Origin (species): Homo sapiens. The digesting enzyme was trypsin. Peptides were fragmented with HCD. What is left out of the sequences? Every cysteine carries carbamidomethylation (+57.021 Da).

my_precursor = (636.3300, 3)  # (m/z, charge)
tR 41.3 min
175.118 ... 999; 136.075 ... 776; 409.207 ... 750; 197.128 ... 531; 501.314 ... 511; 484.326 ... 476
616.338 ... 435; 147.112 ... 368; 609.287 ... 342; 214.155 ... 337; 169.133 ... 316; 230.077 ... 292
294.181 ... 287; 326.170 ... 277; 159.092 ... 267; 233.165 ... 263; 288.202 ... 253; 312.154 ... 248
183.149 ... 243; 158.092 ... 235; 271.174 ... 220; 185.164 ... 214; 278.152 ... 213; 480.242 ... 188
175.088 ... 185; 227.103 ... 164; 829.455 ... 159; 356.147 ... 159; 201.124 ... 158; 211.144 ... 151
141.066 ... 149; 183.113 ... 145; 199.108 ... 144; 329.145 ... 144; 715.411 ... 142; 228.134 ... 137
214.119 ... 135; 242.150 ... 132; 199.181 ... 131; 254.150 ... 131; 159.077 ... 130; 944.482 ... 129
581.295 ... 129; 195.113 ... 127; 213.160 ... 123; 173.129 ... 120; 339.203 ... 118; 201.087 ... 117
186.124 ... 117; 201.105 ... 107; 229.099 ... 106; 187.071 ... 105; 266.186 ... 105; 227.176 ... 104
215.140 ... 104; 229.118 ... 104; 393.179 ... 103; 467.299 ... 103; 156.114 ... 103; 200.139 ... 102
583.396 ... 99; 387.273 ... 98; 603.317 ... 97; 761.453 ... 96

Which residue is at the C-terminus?
Arginine, written R.

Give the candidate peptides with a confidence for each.
QLPPVDAELDNVN(deam)NVLR
Confidence: secure

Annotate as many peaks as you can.
175.12: y1 | 409.21: int. PPVD | 501.31: y4 | 616.34: y5 | 609.29: int. PPVDAE | 214.16: a2 | 294.18: int. PPV | 288.20: y2 | 312.15: int. PVD | 158.09: y1-17 | 271.17: y2-17 | 480.24: int. PPVDA | 829.46: y7 | 329.15: int. DNV | 715.41: y6 | 242.15: b2 | 944.48: y8 | 339.20: b3 | 387.27: y3

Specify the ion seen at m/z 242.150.
The peak at m/z 242.150 comes from b2, that is, the first 2 residues (QL), charge 1+.

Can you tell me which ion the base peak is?
That's y1 at m/z 175.118, in other words the last residue (R), charge 1+.

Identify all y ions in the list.
y1, y2, y3, y4, y5, y6, y7 and y8.